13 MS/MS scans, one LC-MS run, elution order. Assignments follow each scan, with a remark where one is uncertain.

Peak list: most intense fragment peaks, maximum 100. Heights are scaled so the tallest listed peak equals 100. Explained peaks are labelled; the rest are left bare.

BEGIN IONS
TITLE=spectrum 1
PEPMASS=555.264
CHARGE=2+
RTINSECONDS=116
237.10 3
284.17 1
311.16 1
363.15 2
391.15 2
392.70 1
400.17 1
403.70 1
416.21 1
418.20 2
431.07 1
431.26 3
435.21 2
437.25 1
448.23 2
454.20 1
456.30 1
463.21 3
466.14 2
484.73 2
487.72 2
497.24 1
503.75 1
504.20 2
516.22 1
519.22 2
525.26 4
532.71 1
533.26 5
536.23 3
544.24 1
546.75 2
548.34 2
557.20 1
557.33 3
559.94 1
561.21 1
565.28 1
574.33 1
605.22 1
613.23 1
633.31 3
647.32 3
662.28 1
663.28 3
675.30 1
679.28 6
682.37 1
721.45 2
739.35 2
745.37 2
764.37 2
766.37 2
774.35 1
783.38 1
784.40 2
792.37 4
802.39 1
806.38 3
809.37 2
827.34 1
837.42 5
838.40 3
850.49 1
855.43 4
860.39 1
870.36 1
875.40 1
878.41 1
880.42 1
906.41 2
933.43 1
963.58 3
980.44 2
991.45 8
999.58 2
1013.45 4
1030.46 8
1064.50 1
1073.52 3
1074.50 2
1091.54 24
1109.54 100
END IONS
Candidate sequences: not identified

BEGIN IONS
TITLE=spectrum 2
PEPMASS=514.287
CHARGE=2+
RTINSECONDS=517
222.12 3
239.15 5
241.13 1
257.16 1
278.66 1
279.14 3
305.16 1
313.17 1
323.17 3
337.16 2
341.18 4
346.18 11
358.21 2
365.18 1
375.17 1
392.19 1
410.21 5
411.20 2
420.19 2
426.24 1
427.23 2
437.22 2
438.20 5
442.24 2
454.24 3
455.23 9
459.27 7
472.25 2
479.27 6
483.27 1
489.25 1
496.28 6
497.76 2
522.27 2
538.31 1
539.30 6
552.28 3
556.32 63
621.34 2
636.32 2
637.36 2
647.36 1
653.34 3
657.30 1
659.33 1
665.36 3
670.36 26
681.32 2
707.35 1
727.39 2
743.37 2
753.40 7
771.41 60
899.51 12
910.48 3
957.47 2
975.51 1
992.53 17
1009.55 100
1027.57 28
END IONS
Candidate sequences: none found

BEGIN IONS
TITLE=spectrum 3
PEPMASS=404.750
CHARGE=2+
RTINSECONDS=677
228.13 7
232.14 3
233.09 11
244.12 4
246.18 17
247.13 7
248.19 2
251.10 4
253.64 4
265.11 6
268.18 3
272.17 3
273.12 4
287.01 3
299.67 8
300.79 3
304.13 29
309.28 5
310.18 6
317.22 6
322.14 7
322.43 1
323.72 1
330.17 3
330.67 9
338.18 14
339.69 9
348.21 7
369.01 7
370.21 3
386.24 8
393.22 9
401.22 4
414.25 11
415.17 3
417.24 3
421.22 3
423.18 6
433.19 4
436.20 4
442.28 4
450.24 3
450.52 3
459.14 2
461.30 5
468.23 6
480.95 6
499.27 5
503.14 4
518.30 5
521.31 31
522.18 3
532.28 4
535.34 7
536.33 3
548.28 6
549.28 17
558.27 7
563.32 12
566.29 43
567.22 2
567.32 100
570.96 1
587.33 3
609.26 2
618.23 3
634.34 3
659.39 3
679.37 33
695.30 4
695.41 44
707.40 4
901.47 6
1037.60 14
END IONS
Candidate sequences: none found

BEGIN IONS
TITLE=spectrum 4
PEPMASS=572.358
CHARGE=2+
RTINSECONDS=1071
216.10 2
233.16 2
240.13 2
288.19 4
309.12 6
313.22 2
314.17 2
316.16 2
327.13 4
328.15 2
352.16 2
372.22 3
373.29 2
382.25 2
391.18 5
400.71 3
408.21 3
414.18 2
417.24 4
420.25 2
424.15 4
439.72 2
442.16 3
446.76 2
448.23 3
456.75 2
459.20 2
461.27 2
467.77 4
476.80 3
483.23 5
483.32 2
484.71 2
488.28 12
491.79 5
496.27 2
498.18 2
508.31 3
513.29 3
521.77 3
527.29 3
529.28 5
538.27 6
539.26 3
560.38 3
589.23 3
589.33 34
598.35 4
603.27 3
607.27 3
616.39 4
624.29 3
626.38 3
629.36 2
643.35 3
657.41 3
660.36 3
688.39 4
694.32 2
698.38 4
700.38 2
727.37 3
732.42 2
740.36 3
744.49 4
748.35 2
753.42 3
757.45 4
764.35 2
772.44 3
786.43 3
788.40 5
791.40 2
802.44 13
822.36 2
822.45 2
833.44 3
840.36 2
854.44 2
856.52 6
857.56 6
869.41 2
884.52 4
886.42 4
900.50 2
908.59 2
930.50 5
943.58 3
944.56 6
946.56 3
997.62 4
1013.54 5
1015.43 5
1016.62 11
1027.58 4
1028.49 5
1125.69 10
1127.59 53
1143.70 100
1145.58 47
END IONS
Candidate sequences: not identified
Seems to contain ions of: QSQNVTAEIR, charge 2, m/z 573.30; its peaks: y3 (417.24); y4 (488.28); y5 (589.33); y7 (802.44); y8 (930.50)

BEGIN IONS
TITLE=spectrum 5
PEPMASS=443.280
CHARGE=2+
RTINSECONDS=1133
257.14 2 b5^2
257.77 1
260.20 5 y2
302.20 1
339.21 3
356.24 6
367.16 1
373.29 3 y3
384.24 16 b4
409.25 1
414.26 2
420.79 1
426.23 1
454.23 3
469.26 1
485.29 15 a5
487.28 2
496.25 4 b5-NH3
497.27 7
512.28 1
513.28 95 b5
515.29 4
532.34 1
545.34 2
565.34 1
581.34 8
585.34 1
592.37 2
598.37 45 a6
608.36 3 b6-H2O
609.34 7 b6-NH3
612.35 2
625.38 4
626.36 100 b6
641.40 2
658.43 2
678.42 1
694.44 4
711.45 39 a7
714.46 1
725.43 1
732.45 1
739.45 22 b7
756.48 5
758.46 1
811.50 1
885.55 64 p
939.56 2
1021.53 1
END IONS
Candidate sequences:
* RAGVELIK (45%)
* QVREIIK (5%)
The evidence is split between these peptides.

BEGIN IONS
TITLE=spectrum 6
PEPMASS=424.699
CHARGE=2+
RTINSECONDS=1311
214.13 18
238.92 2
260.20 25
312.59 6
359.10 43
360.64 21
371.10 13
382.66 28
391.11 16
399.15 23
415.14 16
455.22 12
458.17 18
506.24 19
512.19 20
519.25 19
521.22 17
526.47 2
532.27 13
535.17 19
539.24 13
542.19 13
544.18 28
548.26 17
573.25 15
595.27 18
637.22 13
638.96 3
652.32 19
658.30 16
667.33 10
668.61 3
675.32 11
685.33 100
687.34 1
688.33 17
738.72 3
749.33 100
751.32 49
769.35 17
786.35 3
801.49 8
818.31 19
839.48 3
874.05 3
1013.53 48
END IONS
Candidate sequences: not identified

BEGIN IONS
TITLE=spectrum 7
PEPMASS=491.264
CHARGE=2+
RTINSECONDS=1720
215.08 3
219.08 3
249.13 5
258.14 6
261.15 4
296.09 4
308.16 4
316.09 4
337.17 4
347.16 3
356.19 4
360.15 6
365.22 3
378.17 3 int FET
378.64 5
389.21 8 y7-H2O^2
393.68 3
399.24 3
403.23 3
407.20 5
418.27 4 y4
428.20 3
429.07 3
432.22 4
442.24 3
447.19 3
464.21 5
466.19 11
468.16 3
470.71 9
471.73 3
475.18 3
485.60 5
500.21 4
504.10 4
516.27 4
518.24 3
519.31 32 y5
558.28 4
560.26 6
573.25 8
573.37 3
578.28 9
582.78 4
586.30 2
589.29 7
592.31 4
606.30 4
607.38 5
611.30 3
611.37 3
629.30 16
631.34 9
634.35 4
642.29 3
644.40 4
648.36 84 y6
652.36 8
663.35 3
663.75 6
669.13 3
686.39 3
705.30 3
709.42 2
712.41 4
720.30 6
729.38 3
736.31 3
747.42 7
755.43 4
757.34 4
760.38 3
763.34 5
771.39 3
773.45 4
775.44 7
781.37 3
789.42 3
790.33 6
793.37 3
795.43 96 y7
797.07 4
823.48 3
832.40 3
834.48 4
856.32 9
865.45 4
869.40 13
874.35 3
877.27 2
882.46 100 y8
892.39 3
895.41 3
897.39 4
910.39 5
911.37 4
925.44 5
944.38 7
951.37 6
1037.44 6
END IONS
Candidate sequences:
* VSFETLSAK (80%)

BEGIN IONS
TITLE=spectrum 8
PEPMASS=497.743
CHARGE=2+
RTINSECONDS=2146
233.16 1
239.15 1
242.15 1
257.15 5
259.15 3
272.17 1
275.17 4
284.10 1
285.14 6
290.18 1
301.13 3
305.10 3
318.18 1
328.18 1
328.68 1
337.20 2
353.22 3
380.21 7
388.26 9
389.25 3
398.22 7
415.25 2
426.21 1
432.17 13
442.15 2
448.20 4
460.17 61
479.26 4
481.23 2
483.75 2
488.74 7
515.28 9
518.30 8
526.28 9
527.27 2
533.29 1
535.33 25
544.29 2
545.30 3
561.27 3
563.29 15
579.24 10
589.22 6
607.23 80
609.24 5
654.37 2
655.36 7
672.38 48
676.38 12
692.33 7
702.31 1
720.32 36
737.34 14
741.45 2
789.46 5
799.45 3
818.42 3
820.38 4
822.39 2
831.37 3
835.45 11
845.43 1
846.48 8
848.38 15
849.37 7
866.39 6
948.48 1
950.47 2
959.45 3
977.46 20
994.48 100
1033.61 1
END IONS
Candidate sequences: none found
Seems to contain ions of: FGLIYQPR, charge 2, m/z 497.28; its peaks: b3 (318.18); y4 (563.29); y5 (676.38); y6 (789.46); y7 (846.48)

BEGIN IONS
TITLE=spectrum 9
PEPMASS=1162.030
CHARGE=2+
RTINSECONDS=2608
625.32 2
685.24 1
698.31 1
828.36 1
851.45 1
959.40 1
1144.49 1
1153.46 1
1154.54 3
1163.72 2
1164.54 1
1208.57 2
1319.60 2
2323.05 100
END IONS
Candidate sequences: no confident match

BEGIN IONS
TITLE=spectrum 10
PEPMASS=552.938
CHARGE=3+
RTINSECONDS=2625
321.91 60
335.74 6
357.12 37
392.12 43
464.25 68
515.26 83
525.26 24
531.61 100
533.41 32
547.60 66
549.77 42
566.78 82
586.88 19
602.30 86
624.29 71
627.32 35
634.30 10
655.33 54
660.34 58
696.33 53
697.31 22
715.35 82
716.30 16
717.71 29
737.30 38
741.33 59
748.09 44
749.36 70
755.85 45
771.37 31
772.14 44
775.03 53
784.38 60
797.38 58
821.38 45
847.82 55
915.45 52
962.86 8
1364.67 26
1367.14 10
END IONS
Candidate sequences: unidentified

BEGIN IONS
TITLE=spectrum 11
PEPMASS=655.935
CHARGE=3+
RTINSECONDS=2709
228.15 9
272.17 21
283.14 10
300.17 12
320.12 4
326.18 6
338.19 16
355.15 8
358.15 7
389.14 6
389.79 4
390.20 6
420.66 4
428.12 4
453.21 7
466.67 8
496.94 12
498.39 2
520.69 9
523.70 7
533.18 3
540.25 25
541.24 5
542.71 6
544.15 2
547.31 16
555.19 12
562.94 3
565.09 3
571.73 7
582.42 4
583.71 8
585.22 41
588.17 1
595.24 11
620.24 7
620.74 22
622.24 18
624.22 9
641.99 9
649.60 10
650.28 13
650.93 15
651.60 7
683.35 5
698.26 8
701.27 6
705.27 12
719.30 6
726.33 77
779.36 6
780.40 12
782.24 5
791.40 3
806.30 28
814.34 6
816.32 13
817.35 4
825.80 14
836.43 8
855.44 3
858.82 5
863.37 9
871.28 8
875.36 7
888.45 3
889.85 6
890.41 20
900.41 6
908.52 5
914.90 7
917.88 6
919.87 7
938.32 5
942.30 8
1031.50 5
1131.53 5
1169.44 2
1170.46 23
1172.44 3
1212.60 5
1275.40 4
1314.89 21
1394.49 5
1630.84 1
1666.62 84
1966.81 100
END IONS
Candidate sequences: no confident match

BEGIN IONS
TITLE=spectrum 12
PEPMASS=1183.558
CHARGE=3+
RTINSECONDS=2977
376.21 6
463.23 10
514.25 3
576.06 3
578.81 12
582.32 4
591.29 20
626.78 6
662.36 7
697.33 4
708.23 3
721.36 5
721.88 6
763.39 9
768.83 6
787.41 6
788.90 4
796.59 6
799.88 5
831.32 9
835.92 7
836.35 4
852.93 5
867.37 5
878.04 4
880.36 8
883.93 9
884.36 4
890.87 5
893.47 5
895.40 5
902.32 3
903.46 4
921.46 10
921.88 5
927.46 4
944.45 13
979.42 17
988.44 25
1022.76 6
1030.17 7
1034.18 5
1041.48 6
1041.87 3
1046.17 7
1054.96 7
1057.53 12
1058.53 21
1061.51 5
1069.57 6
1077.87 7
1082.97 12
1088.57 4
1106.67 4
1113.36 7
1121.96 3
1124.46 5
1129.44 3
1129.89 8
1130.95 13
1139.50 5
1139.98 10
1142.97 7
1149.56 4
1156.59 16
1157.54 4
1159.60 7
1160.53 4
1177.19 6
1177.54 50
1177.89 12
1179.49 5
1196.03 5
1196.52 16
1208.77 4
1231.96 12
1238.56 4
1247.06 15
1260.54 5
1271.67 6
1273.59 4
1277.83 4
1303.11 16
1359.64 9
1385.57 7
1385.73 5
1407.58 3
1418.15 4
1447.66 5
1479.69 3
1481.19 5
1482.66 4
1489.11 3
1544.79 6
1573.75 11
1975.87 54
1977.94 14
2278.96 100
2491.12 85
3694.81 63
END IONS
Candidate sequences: no reliable match

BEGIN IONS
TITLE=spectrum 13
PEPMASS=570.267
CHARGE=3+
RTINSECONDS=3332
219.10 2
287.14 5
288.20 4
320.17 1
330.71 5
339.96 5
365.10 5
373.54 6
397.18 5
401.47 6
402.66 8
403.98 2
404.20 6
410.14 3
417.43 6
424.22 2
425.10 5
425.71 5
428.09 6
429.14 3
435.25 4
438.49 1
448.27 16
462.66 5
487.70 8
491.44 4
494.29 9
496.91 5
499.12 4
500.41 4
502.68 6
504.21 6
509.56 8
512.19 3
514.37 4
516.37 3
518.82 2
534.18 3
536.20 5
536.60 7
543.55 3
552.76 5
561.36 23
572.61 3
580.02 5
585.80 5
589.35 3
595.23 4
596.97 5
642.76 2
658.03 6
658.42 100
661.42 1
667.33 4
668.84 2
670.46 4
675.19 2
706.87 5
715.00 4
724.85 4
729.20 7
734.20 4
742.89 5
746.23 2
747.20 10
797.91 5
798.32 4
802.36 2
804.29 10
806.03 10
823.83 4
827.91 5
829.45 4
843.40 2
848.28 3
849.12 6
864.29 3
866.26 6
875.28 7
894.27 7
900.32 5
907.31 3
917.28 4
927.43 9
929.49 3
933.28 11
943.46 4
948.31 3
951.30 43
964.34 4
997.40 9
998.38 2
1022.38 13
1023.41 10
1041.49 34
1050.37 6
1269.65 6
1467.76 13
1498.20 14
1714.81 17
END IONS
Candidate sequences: no peptide assigned

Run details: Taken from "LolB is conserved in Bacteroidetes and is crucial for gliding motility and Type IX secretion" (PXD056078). The sample was sourced from Flavobacterium johnsoniae. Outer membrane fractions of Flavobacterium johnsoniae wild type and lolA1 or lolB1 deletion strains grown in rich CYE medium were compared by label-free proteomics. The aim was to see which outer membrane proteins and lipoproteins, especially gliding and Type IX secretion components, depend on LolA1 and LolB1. The protein sample was treated with trypsin for digestion. The mass spectrometer was timsTOF Pro.